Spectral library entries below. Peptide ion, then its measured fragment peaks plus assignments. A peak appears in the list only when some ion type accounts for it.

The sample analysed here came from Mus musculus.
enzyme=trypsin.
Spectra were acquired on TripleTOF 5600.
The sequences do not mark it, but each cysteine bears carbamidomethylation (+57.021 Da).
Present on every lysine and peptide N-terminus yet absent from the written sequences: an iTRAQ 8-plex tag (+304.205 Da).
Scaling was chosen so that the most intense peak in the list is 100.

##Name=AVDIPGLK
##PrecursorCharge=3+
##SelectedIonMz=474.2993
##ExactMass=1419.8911
(305.211 35%) [cleaved tag]
(348.256 11%) [a1]
(376.245 43%) [b1]
(451.314 100%) [y1]
(564.400 17%) [y2]
(590.342 71%) [b3]
(621.419 20%) [y3]
(718.476 12%) [y4]
Certainty: near certain, 99%

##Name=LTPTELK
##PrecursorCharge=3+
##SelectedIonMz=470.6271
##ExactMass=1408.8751
(102.055 8%) [Imm-E]
(305.209 38%) [cleaved tag]
(390.298 17%) [a1]
(418.292 100%) [b1]
(451.314 95%) [y1]
(491.341 6%) [a2]
(501.329 54%) [b2-H2O]
(519.340 56%) [b2]
(564.394 24%) [y2]
(675.429 7%) [y3-H2O]
(693.439 11%) [y3]
(699.425 20%) [b4-H2O]
(717.436 6%) [b4]
(828.465 5%) [b5-H2O]
(846.479 16%) [b5]
Certainty: near certain, 99%

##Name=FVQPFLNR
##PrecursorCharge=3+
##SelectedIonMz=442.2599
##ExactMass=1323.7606
(175.117 21%) [y1]
(272.132 10%) [y2-NH3]
(289.162 9%) [y2]
(305.211 31%) [cleaved tag]
(402.248 14%) [y3]
(424.282 28%) [a1]
(452.277 100%) [b1]
(523.356 12%) [a2]
(549.314 26%) [y4]
(551.349 19%) [b2]
(629.337 10%) [y5-NH3]
(646.364 79%) [y5]
(757.387 8%) [y6-NH3]
Certainty: near certain, 99%

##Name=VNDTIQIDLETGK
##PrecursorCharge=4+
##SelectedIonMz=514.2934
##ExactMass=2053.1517
(305.210 100%) [cleaved tag]
(404.278 57%) [b1]
(451.315 77%) [y1]
(508.339 48%) [y2]
(518.329 21%) [b2]
(609.392 17%) [y3]
(633.351 48%) [b3]
(716.386 32%) [b4-H2O]
(734.397 33%) [b4]
(847.497 11%) [b5]
(975.549 12%) [b6]
Certainty: near certain, 99%

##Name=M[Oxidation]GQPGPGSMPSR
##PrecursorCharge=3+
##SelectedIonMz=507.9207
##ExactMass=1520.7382
(305.214 29%) [cleaved tag]
(342.174 52%) [y3-NH3]
(366.174 25%) [y7++]
(452.242 47%) [b1]
(577.282 42%) [y5]
(634.295 41%) [y6]
(637.332 46%) [b3]
(714.320 19%) [y7-NH3]
(731.354 54%) [y7]
(788.370 100%) [y8]
(885.437 35%) [y9]
Certainty: near certain, 99%